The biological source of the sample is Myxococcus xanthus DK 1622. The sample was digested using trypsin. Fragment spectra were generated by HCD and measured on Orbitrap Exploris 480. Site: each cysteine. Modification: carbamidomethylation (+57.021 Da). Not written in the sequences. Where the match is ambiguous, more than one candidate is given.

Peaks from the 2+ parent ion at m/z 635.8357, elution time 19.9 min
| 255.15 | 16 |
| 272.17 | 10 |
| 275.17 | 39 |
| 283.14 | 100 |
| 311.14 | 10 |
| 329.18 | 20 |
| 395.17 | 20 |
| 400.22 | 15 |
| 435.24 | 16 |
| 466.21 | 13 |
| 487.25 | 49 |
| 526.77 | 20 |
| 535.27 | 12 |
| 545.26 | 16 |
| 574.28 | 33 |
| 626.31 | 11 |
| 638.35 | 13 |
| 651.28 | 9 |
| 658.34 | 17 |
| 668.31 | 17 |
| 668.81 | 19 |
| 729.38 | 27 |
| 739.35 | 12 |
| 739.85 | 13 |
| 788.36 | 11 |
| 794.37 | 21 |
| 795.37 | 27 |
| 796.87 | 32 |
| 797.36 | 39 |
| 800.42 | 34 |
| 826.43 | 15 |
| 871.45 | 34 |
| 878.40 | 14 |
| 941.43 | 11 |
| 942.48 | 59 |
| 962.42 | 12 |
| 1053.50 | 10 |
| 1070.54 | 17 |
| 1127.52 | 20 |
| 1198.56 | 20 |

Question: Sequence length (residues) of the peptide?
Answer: Residue count: 13.

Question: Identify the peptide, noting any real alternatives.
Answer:
1. SLQAAAALADDPK (high)

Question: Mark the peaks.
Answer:
- 329.18: b3
- 400.22: b4
- 526.77: y11-H2O(2+)
- 545.26: y5
- 658.34: y6
- 729.38: y7
- 800.42: y8
- 871.45: y9
- 942.48: y10
- 1070.54: y11
Probably mixed in: FYDAAHAGQFGYSPDAGK (3+, m/z 634.62): y3 275.17, y5 487.25, y6 574.28, y8 794.37